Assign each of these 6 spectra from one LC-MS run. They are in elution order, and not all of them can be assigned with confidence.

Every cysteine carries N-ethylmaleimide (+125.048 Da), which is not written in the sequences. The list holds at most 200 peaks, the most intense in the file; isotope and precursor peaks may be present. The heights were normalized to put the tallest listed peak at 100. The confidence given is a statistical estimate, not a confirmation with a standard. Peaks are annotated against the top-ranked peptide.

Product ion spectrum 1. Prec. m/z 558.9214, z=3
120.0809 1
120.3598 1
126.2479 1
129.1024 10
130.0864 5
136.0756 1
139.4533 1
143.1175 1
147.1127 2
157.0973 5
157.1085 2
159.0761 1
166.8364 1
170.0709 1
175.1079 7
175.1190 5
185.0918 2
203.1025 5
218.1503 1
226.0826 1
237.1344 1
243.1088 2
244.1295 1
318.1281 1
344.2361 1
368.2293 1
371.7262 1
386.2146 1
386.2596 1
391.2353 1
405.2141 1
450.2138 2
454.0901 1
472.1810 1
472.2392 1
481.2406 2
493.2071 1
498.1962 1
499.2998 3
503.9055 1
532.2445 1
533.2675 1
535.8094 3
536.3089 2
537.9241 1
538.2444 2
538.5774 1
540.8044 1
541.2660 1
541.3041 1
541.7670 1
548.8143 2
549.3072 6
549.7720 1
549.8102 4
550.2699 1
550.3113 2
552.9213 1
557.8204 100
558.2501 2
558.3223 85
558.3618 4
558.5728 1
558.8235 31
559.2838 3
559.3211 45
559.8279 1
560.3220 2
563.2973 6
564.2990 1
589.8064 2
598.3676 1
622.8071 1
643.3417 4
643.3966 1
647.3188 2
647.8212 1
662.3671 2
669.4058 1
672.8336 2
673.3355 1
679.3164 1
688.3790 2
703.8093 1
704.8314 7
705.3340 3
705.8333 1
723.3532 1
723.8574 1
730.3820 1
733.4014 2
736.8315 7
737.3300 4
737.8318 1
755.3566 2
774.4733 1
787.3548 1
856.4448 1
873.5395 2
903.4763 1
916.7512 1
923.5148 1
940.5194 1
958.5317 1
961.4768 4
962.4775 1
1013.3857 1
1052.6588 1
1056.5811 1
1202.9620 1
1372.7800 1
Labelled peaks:
175.1190 → y1+ +R
450.2138 → y3+ +QM[+15.9949]
563.2973 → y4+ +L
662.3671 → y5+ +V
733.4014 → y6+ +A
679.3164 → y11++
736.8315 → y12++ +D
787.3548 → y13++ +T
203.1025 → b2+ +TT
318.1281 → b3+ +D
1013.3857 → b9+
157.1085 → y1-H2O+
386.2146 → y3-CH4SO+
499.2998 → y4-CH4SO+
598.3676 → y5-CH4SO+
669.4058 → y6-CH4SO+
647.3188 → y11-CH4SO++
704.8314 → y12-CH4SO++
755.3566 → y13-CH4SO++
185.0918 → b2-H2O+
498.1962 → b9-H2O++
175.1079 → a2+
552.9213 → parent-H2O+++
564.2990 → y4+ iso1
647.8212 → y11-CH4SO++ iso1
705.3340 → y12-CH4SO++ iso1
705.8333 → y12-CH4SO++ iso2
737.3300 → y12++ iso1
737.8318 → y12++ iso2
Best match: TTDDKMSM[+31.9898]AVLQM[+15.9949]R
Certainty: 60%
Competing matches: TTDDKM[+31.9898]SMAVLQM[+15.9949]R 30%
Protein match: Nuclear pore complex protein Nup160 homolog (Nup160, Q9VKJ3)

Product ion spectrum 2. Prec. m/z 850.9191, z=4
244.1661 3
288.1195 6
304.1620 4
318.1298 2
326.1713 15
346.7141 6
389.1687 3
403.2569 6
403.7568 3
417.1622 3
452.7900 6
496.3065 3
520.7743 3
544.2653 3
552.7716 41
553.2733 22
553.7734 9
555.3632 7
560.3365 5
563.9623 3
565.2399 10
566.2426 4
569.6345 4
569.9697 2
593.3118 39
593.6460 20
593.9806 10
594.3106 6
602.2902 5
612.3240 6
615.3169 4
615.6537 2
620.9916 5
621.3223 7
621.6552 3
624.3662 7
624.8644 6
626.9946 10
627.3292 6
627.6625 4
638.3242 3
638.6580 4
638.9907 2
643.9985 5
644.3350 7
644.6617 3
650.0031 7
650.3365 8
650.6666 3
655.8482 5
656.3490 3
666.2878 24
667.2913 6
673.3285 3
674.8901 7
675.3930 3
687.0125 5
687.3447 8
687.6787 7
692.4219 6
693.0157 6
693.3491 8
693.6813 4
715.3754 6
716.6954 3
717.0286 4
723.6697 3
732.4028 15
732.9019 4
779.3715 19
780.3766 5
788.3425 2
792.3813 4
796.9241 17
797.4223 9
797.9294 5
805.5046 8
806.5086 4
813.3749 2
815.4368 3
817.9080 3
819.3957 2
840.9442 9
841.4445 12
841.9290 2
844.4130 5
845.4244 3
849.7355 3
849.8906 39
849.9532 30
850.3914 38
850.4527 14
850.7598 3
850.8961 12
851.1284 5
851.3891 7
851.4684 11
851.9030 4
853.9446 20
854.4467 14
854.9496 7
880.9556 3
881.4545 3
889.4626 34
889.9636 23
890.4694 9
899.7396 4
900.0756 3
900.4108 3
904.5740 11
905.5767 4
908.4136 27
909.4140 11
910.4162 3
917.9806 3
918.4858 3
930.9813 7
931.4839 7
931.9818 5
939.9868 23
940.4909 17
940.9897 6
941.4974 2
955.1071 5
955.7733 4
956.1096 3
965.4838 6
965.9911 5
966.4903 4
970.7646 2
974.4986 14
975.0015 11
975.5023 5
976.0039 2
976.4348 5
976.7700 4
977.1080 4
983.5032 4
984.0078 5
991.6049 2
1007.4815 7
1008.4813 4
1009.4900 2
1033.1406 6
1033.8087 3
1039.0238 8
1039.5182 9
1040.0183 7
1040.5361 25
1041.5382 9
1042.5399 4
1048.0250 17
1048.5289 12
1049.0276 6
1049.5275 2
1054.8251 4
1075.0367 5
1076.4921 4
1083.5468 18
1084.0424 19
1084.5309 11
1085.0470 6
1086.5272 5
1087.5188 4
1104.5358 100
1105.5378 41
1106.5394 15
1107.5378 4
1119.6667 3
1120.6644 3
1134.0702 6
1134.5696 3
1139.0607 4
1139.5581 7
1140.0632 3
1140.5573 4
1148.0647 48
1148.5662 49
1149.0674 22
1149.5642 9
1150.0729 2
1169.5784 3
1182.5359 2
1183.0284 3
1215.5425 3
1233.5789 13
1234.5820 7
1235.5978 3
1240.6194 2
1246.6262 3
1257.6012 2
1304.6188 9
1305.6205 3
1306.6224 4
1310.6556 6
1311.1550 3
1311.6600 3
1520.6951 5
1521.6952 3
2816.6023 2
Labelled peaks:
304.1620 → y2+ +ER
565.2399 → y4+ +NM[+15.9949]
666.2878 → y5+ +T
779.3715 → y6+ +I
908.4136 → y7+ +E
1007.4815 → y8+ +V
1104.5358 → y9+ +P
552.7716 → y9++
1233.5789 → y10+ +E
1304.6188 → y11+ +A
1520.6951 → y13+ +SE
555.3632 → b5+
692.4219 → b6+ +H
346.7141 → b6++
805.5046 → b7+ +I
403.2569 → b7++
904.5740 → b8+ +V
452.7900 → b8++
991.6049 → b9+ +S
496.3065 → b9++
1119.6667 → b10+ +Q
560.3365 → b10++
624.3662 → b11++ +Q
674.8901 → b12++ +T
732.4028 → b13++ +D
796.9241 → b14++ +E
853.9446 → b15++ +N
569.6345 → b15+++
889.4626 → b16++ +A
593.3118 → b16+++
939.9868 → b17++ +T
626.9946 → b17+++
983.5032 → b18++ +S
1048.0250 → b19++ +E
1083.5468 → b20++ +A
1148.0647 → b21++ +E
1310.6556 → b24++ +PVE
602.2902 → y5-CH4SO+
715.3754 → y6-CH4SO+
844.4130 → y7-CH4SO+
1040.5361 → y9-CH4SO+
1086.5272 → y9-H2O+
520.7743 → y9-CH4SO++
1169.5784 → y10-CH4SO+
1240.6194 → y11-CH4SO+
880.9556 → b16-NH3++
930.9813 → b17-H2O++
974.4986 → b18-H2O++
1039.0238 → b19-H2O++
1075.0367 → b20-NH3++
1139.0607 → b21-H2O++
1139.5581 → b21-NH3++
288.1195 → int SEA
318.1298 → int TSE
326.1713 → int EPV
389.1687 → int ATSE
417.1622 → int SEAE
403.7568 → b7++ iso1
553.2733 → y9++ iso1
553.7734 → y9++ iso2
566.2426 → y4+ iso1
569.9697 → b15+++ iso1
593.6460 → b16+++ iso1
593.9806 → b16+++ iso2
594.3106 → b16+++ iso3
624.8644 → b11++ iso1
627.3292 → b17+++ iso1
627.6625 → b17+++ iso2
667.2913 → y5+ iso1
675.3930 → b12++ iso1
732.9019 → b13++ iso1
780.3766 → y6+ iso1
797.4223 → b14++ iso1
797.9294 → b14++ iso2
806.5086 → b7+ iso1
854.4467 → b15++ iso1
854.9496 → b15++ iso2
881.4545 → b16-NH3++ iso1
889.9636 → b16++ iso1
890.4694 → b16++ iso2
905.5767 → b8+ iso1
909.4140 → y7+ iso1
910.4162 → y7+ iso2
931.4839 → b17-H2O++ iso1
931.9818 → b17-H2O++ iso2
940.4909 → b17++ iso1
940.9897 → b17++ iso2
941.4974 → b17++ iso3
975.0015 → b18-H2O++ iso1
975.5023 → b18-H2O++ iso2
976.0039 → b18-H2O++ iso3
984.0078 → b18++ iso1
1008.4813 → y8+ iso1
1009.4900 → y8+ iso2
1039.5182 → b19-H2O++ iso1
1040.0183 → b19-H2O++ iso2
1041.5382 → y9-CH4SO+ iso1
1042.5399 → y9-CH4SO+ iso2
1048.5289 → b19++ iso1
1049.0276 → b19++ iso2
1049.5275 → b19++ iso3
1084.0424 → b20++ iso1
1105.5378 → y9+ iso1
1106.5394 → y9+ iso2
1107.5378 → y9+ iso3
1120.6644 → b10+ iso1
1140.0632 → b21-NH3++ iso1
1140.5573 → b21-NH3++ iso2
1148.5662 → b21++ iso1
1149.0674 → b21++ iso2
1149.5642 → b21++ iso3
1234.5820 → y10+ iso1
1305.6205 → y11+ iso1
1306.6224 → y11+ iso2
1311.1550 → b24++ iso1
1311.6600 → b24++ iso2
1521.6952 → y13+ iso1
Best match: RVLSVHIVSQQTDENATSEAEPVEITNM[+15.9949]ER with an M+2 precursor
Certainty: 99%
Competing matches: -
Intensity explained: 72%
Protein match: Insulin-degrading enzyme (Ide, P22817)

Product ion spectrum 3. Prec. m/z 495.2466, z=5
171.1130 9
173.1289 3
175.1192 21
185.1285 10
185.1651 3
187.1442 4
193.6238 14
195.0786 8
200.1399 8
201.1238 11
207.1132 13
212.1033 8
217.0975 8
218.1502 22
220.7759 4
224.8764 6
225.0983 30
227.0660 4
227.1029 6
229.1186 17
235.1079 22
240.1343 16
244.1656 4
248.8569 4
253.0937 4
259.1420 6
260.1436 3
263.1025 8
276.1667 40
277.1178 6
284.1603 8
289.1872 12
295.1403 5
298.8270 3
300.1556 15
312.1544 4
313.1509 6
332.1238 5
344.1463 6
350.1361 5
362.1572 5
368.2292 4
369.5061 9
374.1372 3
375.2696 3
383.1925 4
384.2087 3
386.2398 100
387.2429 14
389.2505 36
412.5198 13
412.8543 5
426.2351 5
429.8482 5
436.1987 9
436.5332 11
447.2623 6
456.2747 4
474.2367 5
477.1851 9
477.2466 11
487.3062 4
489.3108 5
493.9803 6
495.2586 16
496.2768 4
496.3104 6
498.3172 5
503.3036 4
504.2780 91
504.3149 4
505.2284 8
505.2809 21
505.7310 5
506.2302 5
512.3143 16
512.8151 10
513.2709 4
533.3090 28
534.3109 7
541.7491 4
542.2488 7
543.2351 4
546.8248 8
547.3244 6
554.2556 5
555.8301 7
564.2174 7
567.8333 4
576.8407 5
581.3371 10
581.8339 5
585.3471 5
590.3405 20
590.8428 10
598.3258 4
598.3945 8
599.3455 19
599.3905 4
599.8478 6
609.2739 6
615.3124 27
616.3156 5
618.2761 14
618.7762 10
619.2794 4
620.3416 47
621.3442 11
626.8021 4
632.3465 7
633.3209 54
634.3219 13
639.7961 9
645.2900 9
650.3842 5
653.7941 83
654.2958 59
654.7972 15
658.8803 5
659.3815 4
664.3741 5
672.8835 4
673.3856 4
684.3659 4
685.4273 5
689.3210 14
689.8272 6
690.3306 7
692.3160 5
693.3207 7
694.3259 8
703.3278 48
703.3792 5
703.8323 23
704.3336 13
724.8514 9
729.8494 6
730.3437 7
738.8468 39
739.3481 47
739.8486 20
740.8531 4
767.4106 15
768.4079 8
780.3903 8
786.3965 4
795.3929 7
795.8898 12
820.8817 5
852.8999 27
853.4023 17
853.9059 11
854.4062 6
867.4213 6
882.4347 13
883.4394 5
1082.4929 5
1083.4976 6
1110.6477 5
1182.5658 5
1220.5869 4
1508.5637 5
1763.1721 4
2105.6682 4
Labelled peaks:
218.1502 → y2+ +AK
289.1872 → y3+ +A
386.2398 → y4+ +P
193.6238 → y4++
533.3090 → y5+ +F
620.3416 → y6+ +S
767.4106 → y7+ +F
384.2087 → y7++
882.4347 → y8+ +D
225.0983 → b2+ +SH
362.1572 → b3+ +H
477.1851 → b4+ +D
564.2174 → b5+ +S
692.3160 → b6+ +K
505.2284 → b9++ +PYG
369.5061 → b10+++ +P
618.2761 → b11++ +E
412.5198 → b11+++
653.7941 → b12++ +A
436.1987 → b12+++
703.3278 → b13++ +V
738.8468 → b14++ +A
795.3929 → b15++ +L
852.8999 → b16++ +D
200.1399 → y2-H2O+
201.1238 → y2-NH3+
368.2292 → y4-H2O+
344.1463 → b3-H2O+
609.2739 → b11-H2O++
694.3259 → b13-H2O++
729.8494 → b14-H2O++
1083.4976 → b20-NH3++
171.1130 → int AV
185.1285 → int AL
207.1132 → int FS-CO
217.0975 → int FS-H2O
227.1029 → int PE
229.1186 → int LD
235.1079 → int FS
240.1343 → int PAA
253.0937 → int HD
263.1025 → int DF
300.1556 → int EAV
332.1238 → int DFS-H2O
350.1361 → int DFS
387.2429 → y4+ iso1
412.8543 → b11+++ iso1
436.5332 → b12+++ iso1
505.7310 → b9++ iso1
506.2302 → b9++ iso2
534.3109 → y5+ iso1
618.7762 → b11++ iso1
619.2794 → b11++ iso2
621.3442 → y6+ iso1
654.2958 → b12++ iso1
654.7972 → b12++ iso2
693.3207 → b6+ iso1
703.8323 → b13++ iso1
704.3336 → b13++ iso2
739.3481 → b14++ iso1
739.8486 → b14++ iso2
768.4079 → y7+ iso1
795.8898 → b15++ iso1
853.4023 → b16++ iso1
853.9059 → b16++ iso2
854.4062 → b16++ iso3
883.4394 → y8+ iso1
Best match: SHHDSKPYGPEAVALDFSFPAAK with an M+1 precursor
Certainty: 99%
Competing matches: -
Intensity explained: 56%
Protein match: Glucosidase II subunit alpha (GCS2alpha, Q7KMM4)

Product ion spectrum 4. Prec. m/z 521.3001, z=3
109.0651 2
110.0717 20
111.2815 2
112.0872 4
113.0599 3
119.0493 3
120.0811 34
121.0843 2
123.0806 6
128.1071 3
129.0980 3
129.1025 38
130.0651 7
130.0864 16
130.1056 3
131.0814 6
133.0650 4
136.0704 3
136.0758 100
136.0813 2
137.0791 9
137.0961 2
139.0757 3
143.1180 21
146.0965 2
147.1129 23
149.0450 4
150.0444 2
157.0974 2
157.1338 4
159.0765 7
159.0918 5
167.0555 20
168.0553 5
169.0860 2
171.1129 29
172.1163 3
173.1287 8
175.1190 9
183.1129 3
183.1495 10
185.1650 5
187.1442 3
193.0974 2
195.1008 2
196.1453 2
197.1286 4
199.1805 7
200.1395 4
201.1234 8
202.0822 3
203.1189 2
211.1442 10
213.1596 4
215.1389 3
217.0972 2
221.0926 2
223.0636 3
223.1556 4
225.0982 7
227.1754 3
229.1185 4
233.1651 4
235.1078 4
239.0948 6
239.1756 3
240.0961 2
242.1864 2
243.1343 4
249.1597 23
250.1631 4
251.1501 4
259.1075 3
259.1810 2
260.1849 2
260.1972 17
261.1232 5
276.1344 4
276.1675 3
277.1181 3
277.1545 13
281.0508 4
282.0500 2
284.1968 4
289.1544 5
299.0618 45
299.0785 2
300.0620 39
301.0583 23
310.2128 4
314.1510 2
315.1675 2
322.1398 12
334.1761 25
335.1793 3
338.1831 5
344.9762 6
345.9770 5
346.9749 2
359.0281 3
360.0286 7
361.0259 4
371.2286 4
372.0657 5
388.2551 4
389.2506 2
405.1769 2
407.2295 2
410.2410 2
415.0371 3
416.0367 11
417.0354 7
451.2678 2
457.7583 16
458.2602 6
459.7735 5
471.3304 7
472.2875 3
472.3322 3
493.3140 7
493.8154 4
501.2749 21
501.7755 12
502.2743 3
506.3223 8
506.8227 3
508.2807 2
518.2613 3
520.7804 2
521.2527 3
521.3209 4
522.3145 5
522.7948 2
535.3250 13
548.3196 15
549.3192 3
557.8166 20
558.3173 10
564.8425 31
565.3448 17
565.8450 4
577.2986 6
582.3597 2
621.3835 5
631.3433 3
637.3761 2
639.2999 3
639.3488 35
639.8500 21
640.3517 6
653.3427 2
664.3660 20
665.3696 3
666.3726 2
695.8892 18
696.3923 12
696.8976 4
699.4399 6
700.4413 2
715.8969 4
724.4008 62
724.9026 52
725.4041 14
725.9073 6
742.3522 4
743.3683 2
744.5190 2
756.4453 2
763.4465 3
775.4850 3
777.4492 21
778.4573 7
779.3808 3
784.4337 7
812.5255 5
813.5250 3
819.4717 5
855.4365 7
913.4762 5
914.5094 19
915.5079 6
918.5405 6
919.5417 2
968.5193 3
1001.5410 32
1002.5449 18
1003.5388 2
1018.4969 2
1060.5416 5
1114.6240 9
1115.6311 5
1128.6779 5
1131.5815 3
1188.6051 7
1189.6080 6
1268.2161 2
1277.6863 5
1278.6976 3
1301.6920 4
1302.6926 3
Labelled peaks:
147.1129 → y1+ +K
260.1972 → y2+ +L
388.2551 → y3+ +Q
535.3250 → y4+ +F
664.3660 → y5+ +E
777.4492 → y6+ +I
914.5094 → y7+ +H
457.7583 → y7++
1001.5410 → y8+ +S
501.2749 → y8++
1114.6240 → y9+ +L
557.8166 → y9++
1277.6863 → y10+ +Y
639.3488 → y10++
695.8892 → y11++ +L
724.4008 → y12++ +G
171.1129 → b2+ +IG
284.1968 → b3+ +L
784.4337 → b7+
1301.6920 → b11+
129.1025 → y1-H2O+
130.0864 → y1-NH3+
242.1864 → y2-H2O+
371.2286 → y3-NH3+
143.1180 → a2+
756.4453 → a7+
173.1287 → int LS-CO
183.1129 → int LS-H2O
201.1234 → int LS
215.1389 → int IE-CO
223.1556 → int HI-CO
225.0982 → int SH
243.1343 → int IE
249.1597 → int LY-CO
251.1501 → int HI
259.1075 → int EF-H2O
276.1344 → int FQ
277.1181 → int EF
277.1545 → int LY
334.1761 → int GLY
338.1831 → int LSH
405.1769 → int EFQ
451.2678 → int LSHI
518.2613 → int IEFQ
110.0717 → Imm-H
120.0811 → Imm-F
136.0758 → Imm-Y
121.0843 → Imm-F iso1
130.1056 → y1-H2O+ iso1
137.0791 → Imm-Y iso1
172.1163 → b2+ iso1
250.1631 → int LY-CO iso1
335.1793 → int GLY iso1
458.2602 → y7++ iso1
501.7755 → y8++ iso1
502.2743 → y8++ iso2
558.3173 → y9++ iso1
639.8500 → y10++ iso1
640.3517 → y10++ iso2
665.3696 → y5+ iso1
666.3726 → y5+ iso2
696.3923 → y11++ iso1
696.8976 → y11++ iso2
724.9026 → y12++ iso1
725.4041 → y12++ iso2
725.9073 → y12++ iso3
778.4573 → y6+ iso1
915.5079 → y7+ iso1
1002.5449 → y8+ iso1
1115.6311 → y9+ iso1
1278.6976 → y10+ iso1
1302.6926 → b11+ iso1
Best match: IGLYLSHIEFQLK with an M+1 precursor
Certainty: 99%
Competing matches: -
Intensity explained: 59%

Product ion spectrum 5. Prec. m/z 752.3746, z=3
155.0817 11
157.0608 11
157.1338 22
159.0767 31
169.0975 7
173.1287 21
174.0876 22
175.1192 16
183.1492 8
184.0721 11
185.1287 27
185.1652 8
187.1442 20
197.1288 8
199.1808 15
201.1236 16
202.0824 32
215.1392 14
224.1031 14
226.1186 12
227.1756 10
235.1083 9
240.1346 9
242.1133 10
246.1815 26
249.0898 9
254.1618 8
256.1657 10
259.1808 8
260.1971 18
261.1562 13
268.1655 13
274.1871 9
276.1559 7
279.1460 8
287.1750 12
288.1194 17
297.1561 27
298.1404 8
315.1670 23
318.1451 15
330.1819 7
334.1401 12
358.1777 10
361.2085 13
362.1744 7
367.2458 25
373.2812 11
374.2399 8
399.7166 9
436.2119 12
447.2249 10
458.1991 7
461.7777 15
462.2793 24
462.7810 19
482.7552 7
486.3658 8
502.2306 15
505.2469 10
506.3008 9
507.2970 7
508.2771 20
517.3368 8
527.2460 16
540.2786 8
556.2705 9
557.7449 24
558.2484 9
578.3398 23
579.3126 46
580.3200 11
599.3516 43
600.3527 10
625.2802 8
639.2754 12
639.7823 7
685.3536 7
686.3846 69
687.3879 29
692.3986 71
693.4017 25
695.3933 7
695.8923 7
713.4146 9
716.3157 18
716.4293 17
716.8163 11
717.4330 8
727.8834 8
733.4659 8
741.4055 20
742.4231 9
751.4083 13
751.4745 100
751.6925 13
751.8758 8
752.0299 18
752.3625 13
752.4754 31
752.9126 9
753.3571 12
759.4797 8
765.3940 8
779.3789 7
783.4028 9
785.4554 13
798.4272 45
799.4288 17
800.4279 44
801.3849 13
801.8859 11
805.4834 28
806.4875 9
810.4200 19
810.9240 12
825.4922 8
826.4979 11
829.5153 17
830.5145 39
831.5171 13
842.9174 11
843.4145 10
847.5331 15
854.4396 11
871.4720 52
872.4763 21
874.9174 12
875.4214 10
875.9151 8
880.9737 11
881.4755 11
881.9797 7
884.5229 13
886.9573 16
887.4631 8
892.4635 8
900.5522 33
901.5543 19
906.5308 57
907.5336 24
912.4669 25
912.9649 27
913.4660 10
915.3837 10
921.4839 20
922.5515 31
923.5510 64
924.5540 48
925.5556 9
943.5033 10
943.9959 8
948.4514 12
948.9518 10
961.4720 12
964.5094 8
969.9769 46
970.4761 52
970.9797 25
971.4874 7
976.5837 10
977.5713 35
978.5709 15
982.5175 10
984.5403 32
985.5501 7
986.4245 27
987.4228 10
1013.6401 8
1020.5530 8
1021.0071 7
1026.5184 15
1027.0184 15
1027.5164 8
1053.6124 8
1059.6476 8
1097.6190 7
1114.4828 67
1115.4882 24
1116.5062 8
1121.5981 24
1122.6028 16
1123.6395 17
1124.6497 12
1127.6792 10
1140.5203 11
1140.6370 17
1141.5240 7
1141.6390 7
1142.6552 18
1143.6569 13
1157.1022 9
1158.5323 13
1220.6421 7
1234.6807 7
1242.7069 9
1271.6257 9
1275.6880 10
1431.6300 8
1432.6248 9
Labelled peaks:
246.1815 → y2+ +VK
361.2085 → y3+ +D
508.2771 → y4+ +F
579.3126 → y5+ +A
692.3986 → y6+ +L
805.4834 → y7+ +I
906.5308 → y8+ +T
977.5713 → y9+ +A
1140.6370 → y10+ +Y
159.0767 → b2+ +AS
915.3837 → b8+
458.1991 → b8++
986.4245 → b9+ +A
1114.4828 → b10+ +Q
557.7449 → b10++
639.2754 → b11++ +Y
242.1133 → b3-H2O+
502.2306 → b5-H2O+
1431.6300 → b13-H2O+
716.3157 → b13-H2O++
334.1401 → int AFD
362.1744 → int TM[+15.9949]L
447.2249 → int LAFD
558.2484 → b10++ iso1
580.3200 → y5+ iso1
639.7823 → b11++ iso1
693.4017 → y6+ iso1
716.8163 → b13-H2O++ iso1
806.4875 → y7+ iso1
907.5336 → y8+ iso1
978.5709 → y9+ iso1
987.4228 → b9+ iso1
1115.4882 → b10+ iso1
1141.6390 → y10+ iso1
1432.6248 → b13-H2O+ iso1
Best match: ASTM[+15.9949]LEHEAQYATILAFDVK with an M+1 precursor
Certainty: 95%
Competing matches: -
Intensity explained: 22%

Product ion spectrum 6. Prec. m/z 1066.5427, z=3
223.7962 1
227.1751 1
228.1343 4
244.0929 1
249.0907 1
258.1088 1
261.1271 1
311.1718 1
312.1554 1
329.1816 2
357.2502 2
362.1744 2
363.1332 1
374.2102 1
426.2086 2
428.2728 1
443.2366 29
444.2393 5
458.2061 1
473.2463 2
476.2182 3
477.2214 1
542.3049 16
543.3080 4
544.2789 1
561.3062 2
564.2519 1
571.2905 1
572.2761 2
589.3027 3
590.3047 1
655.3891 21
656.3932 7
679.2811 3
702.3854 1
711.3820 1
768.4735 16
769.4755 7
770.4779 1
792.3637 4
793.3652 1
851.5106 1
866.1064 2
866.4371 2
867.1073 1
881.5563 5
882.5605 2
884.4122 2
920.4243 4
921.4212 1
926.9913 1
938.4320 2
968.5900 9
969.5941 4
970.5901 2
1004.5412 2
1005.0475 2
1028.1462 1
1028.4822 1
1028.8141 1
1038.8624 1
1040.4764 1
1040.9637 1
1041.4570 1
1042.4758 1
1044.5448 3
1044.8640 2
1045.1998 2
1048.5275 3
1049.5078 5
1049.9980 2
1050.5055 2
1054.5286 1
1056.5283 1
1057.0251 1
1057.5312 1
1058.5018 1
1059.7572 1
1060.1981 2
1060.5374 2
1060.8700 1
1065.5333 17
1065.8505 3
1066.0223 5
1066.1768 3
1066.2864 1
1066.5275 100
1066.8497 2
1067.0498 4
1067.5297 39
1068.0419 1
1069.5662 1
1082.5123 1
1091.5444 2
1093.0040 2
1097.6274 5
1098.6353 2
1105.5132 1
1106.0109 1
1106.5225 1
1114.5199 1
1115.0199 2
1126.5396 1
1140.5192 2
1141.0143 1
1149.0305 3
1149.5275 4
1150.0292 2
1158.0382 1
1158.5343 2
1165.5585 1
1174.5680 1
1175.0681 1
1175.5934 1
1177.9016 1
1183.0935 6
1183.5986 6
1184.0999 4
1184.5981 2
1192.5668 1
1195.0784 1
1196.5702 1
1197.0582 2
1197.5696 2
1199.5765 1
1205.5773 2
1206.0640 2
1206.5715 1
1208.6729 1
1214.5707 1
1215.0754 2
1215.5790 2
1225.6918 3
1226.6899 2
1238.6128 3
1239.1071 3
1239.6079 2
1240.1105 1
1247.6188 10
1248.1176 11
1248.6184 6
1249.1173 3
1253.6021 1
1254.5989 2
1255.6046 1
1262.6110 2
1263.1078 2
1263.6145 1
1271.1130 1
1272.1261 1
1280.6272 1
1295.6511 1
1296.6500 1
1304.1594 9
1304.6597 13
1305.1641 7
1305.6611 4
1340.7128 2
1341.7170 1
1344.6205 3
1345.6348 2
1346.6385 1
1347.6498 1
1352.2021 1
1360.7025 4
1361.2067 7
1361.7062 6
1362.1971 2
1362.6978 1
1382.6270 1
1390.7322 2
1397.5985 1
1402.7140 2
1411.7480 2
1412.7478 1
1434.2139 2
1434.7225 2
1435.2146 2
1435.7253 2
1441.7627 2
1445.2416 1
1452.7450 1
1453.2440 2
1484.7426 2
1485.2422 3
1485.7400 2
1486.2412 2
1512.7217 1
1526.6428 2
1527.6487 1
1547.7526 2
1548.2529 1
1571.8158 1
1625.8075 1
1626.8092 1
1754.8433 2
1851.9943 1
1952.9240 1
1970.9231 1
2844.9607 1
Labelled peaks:
443.2366 → y4+
542.3049 → y5+ +V
655.3891 → y6+ +I
768.4735 → y7+ +I
881.5563 → y8+ +L
968.5900 → y9+ +S
1097.6274 → y10+ +E
1225.6918 → y11+ +Q
1340.7128 → y12+ +D
1441.7627 → y13+ +T
1851.9943 → y17+
1004.5412 → y18++ +R
1183.0935 → y20++ +CE
1247.6188 → y21++ +E
1304.1594 → y22++ +L
1360.7025 → y23++ +L
1434.2139 → y24++ +M[+15.9949]
1484.7426 → y25++ +T
228.1343 → b2+ +LN
329.1816 → b3+ +T
476.2182 → b4+ +M[+15.9949]
589.3027 → b5+ +L
702.3854 → b6+ +L
1344.6205 → b10+
1512.7217 → b12+ +PA
1625.8075 → b13+ +L
1754.8433 → b14+ +E
1970.9231 → b16+ +TD
1114.5199 → b18++ +QE
1158.0382 → b19++ +S
1214.5707 → b20++ +L
1271.1130 → b21++ +I
426.2086 → y4-NH3+
1208.6729 → y11-NH3+
1238.6128 → y21-H2O++
1295.6511 → y22-NH3++
1452.7450 → y25-CH4SO++
311.1718 → b3-H2O+
312.1554 → b3-NH3+
458.2061 → b4-H2O+
571.2905 → b5-H2O+
572.2761 → b5-NH3+
1280.6272 → b10-CH4SO+
1952.9240 → b16-H2O+
1105.5132 → b18-H2O++
1149.0305 → b19-H2O++
1205.5773 → b20-H2O++
1206.0640 → b20-NH3++
1262.6110 → b21-NH3++
561.3062 → a5+
1044.5448 → parent-CH4SO+++
1060.1981 → parent-NH3+++
227.1751 → int LL
244.0929 → int DQ
249.0907 → int TM[+15.9949]
258.1088 → int QE
261.1271 → int M[+15.9949]L
362.1744 → int TM[+15.9949]L
363.1332 → int NTM[+15.9949]
374.2102 → int M[+15.9949]LL
444.2393 → y4+ iso1
477.2214 → b4+ iso1
543.3080 → y5+ iso1
590.3047 → b5+ iso1
656.3932 → y6+ iso1
769.4755 → y7+ iso1
770.4779 → y7+ iso2
882.5605 → y8+ iso1
969.5941 → y9+ iso1
970.5901 → y9+ iso2
1005.0475 → y18++ iso1
1060.5374 → parent-NH3+++ iso1
1060.8700 → parent-NH3+++ iso2
1098.6353 → y10+ iso1
1106.0109 → b18-H2O++ iso1
1115.0199 → b18++ iso1
1149.5275 → b19-H2O++ iso1
1150.0292 → b19-H2O++ iso2
1158.5343 → b19++ iso1
1183.5986 → y20++ iso1
1184.0999 → y20++ iso2
1184.5981 → y20++ iso3
1206.5715 → b20-NH3++ iso1
1215.0754 → b20++ iso1
1215.5790 → b20++ iso2
1226.6899 → y11+ iso1
1239.1071 → y21-H2O++ iso1
1239.6079 → y21-H2O++ iso2
1240.1105 → y21-H2O++ iso3
1248.1176 → y21++ iso1
1248.6184 → y21++ iso2
1249.1173 → y21++ iso3
1263.1078 → b21-NH3++ iso1
1263.6145 → b21-NH3++ iso2
1304.6597 → y22++ iso1
1305.1641 → y22++ iso2
1305.6611 → y22++ iso3
1341.7170 → y12+ iso1
1345.6348 → b10+ iso1
1346.6385 → b10+ iso2
1347.6498 → b10+ iso3
1361.2067 → y23++ iso1
1361.7062 → y23++ iso2
1362.1971 → y23++ iso3
1434.7225 → y24++ iso1
1435.2146 → y24++ iso2
1435.7253 → y24++ iso3
1453.2440 → y25-CH4SO++ iso1
1485.2422 → y25++ iso1
1485.7400 → y25++ iso2
1486.2412 → y25++ iso3
1626.8092 → b13+ iso1
Best match: LNTM[+15.9949]LLECERPALETDQESLIIVPNGR with an M+2 precursor
Certainty: 99%
Competing matches: -
Intensity explained: 56%
Protein match: Anillin (scra, Q9V4P1)

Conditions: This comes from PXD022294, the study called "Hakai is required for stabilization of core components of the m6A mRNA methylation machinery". The analysed material came from Drosophila melanogaster. Experimental condition: strain: S2R+; material: cells; genotype: control knockdown (lacZ dsRNA). The enzyme used for digestion was trypsin. Fragmentation was carried out by HCD, with Q Exactive Plus as the instrument.